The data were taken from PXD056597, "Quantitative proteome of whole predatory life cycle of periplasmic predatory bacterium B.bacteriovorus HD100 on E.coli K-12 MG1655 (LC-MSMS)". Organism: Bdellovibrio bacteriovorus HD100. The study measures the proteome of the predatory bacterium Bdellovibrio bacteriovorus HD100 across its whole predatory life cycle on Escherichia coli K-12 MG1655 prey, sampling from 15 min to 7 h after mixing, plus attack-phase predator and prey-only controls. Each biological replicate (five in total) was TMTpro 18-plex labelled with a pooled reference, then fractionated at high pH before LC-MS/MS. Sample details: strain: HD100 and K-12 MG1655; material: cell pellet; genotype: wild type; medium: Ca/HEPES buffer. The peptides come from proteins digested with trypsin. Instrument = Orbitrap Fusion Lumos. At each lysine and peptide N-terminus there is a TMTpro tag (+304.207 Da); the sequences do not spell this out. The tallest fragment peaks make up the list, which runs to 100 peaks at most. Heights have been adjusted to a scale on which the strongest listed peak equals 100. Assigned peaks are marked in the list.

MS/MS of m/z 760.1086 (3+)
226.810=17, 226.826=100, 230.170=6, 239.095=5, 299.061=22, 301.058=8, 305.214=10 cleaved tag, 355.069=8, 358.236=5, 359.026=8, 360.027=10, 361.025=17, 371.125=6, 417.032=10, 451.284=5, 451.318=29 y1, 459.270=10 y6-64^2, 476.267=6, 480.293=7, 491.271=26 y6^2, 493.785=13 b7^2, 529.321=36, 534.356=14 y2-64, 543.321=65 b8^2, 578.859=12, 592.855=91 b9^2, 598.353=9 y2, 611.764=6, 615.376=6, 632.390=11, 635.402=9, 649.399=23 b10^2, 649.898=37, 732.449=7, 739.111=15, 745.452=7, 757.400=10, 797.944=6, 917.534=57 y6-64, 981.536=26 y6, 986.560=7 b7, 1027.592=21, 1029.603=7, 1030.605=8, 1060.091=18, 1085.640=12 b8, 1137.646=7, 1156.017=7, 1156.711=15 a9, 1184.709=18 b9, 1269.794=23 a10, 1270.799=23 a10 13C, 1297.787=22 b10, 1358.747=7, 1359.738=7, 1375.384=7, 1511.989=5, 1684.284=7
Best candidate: GRVPANSVVIPGTQM[+15.9949]K
Certainty: 0.90
Runners-up: none
Modifications: oxidation on M15; Chemical formula: C87[13C]14H174N24[15N]4O28S; Calculated monoisotopic mass: 2277.3124 Da; Cleavages seen: 6 of 15; Protein: DapD protein (dapD, Q6MM68); Protein positions: 219-234; Species: Bdellovibrio bacteriovorus